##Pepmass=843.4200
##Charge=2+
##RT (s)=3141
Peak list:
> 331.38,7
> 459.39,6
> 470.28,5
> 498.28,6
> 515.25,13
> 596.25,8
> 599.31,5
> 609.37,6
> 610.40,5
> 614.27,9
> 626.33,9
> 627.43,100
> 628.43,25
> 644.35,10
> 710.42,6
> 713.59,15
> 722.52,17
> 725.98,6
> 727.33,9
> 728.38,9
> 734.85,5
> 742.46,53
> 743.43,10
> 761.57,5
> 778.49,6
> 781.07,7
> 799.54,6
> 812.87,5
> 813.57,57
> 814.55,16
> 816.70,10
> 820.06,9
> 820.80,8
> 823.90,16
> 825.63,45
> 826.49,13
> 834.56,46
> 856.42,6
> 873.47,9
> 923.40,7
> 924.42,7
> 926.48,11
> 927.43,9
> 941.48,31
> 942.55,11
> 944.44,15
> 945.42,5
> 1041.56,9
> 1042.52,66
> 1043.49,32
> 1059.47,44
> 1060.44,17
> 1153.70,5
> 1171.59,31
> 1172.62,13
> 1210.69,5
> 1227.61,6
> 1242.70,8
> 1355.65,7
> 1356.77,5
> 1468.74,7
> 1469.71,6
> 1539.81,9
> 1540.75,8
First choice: LESNAETQADPAQLAK - 99%
Mods: none
Chemical formula: C70H116N20O28
Monoisotopic mass: 1684.8268 Da
Bonds covered: 12 of 15
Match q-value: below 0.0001
Order taken from the database: L1-E2, S3-N4, P11-A12
Identified fragments:
mz,ion
627.43,y6
1042.52,y10
813.57,y8
742.46,y7
834.56,p-H2O++
1059.47,b10
1043.49,y10 iso1
1171.59,y11
941.48,y9
628.43,y6 iso1
722.52,y14++
1060.44,b10 iso1
814.55,y8 iso1
713.59,y14-H2O++
944.44,b9
1172.62,y11 iso1
515.25,b5
942.55,y9 iso1
926.48,b9-H2O
644.35,b6
743.43,y7 iso1
728.38,b7-NH3
1539.81,b15
727.33,b7-H2O
1041.56,b10-H2O
626.33,b6-H2O
873.47,b8
1242.70,y12
1540.75,b15 iso1
1355.65,b13
331.38,y3
1468.74,b14
609.37,y6-H2O
498.28,b5-NH3
459.39,y4
1469.71,b14 iso1
856.42,b8-NH3
1227.61,b12
1153.70,y11-H2O
945.42,b9 iso1

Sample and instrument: Derived from Magallana gigas. Sample conditions: material: gill mitochondria; extract: phosphoprotein-enriched mitochondrial proteins. Enzymatic digestion was performed using trypsin. Fragmentation by CID. Low-resolution MS/MS; allow 0.5 m/z on fragment masses.